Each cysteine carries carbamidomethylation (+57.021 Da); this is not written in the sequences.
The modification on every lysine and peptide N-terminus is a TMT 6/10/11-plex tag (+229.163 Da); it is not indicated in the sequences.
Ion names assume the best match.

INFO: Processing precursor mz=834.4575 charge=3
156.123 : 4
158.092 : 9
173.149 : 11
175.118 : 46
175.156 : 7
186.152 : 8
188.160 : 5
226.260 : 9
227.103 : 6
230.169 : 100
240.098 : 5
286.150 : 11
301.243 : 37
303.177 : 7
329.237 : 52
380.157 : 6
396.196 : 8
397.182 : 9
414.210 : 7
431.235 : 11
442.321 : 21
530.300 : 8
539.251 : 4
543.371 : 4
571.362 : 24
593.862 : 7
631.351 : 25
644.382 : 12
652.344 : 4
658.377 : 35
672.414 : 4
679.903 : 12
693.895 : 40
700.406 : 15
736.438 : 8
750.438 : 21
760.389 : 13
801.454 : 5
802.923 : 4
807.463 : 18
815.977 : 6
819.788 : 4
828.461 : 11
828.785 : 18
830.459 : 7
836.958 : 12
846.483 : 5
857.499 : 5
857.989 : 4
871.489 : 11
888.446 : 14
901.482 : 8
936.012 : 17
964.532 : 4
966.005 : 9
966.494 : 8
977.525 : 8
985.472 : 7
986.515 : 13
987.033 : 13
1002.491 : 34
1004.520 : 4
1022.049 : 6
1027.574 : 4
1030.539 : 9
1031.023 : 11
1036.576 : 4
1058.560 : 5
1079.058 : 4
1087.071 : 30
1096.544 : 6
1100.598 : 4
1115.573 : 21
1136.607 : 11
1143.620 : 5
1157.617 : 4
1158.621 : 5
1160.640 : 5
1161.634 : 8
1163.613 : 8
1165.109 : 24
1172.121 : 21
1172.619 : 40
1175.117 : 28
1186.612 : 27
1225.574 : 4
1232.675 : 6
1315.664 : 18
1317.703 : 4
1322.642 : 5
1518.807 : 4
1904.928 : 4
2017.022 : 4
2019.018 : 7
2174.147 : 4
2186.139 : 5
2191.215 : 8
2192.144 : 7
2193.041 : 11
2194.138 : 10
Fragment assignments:
175.118  y1 +R
303.177  y2 +Q
431.235  y3 +Q
530.300  y4 +V
631.351  y5 +T
760.389  y6 +E
888.446  y7 +Q
1002.491  y8 +N
1115.573  y9 +I
1186.612  y10 +A
1315.664  y11 +E
836.958  y12^2 +K
901.482  y13^2 +E
966.005  y14^2 +E
1030.539  y15^2 +E
1087.071  y16^2 +L
329.237  b1 +V
442.321  b2 +L
571.362  b3 +E
700.406  b4 +E
593.862  b6^2 +EK
658.377  b7^2 +E
693.895  b8^2 +A
750.438  b9^2 +I
807.463  b10^2 +N
871.489  b11^2 +Q
936.012  b12^2 +E
158.092  y1-NH3
286.150  y2-NH3
414.210  y3-NH3
985.472  y8-NH3
977.525  b13-H2O^2
301.243  a1
543.371  a3
672.414  a4
828.461  p-H2O^3
828.785  p-NH3^3
230.169  whole tag
Leading candidate: VLEEEKEAINQETVQQR (99%)
Calculated mass: 2500.3539 Da | Error: -1.3 ppm | Cleavages seen: 16 of 16 | Source protein: Microtubule-associated protein 2 (MAP2, P11137) | Residues: 407-423 | Protein's organism: Homo sapiens

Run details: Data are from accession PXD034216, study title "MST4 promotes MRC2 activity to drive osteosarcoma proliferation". The sample under study is from Homo sapiens. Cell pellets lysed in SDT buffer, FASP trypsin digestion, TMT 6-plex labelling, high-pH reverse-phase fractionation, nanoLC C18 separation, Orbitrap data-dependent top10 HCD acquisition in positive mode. Experimental condition: strain: SaOS-2; material: osteosarcoma cells; tmt mix: MST4 overexpression and empty vector control, three replicates each. The peptides come from proteins digested with trypsin. MS instrument: Orbitrap Fusion | fragmentation: HCD.